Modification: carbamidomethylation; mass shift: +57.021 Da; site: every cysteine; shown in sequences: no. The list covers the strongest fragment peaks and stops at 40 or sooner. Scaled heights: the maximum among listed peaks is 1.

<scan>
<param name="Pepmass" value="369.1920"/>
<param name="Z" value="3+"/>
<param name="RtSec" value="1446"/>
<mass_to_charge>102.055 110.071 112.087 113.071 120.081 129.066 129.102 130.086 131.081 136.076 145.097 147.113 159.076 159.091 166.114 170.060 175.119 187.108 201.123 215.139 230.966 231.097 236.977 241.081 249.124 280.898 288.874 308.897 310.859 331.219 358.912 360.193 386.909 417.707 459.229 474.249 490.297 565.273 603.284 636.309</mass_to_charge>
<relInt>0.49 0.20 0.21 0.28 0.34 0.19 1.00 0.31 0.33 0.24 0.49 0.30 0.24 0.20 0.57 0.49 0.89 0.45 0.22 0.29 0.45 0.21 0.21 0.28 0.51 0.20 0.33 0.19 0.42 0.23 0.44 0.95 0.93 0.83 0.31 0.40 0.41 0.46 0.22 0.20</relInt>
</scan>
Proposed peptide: GTIDVSSDRR
Probability correct: 0.99
Mods: none
Formula: C43H76N16O18
Monoisotopic mass: 1104.5523 Da
Intensity explained: 31%
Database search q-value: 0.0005
Protein: Leucine-rich repeat-containing protein 41 (LRRC41, Q15345)
Residues: 139-148
Neutral mass: 1104.554 Da
Explained peaks: 112.087 -> R-NH3 immonium; 131.081 -> a2; 159.076 -> b2; 166.114 -> y2++; 175.119 -> y1; 331.219 -> y2; 360.193 -> y6++; 417.707 -> y7++; 474.249 -> y8++; 603.284 -> y5-NH3

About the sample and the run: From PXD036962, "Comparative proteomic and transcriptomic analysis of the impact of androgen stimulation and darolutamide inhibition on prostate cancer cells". The sample is from Homo sapiens. Experimental condition: strain: VCaP; material: prostate cancer cell line. The enzyme used for digestion was trypsin. Which instrument and fragmentation? Q Exactive Plus and HCD.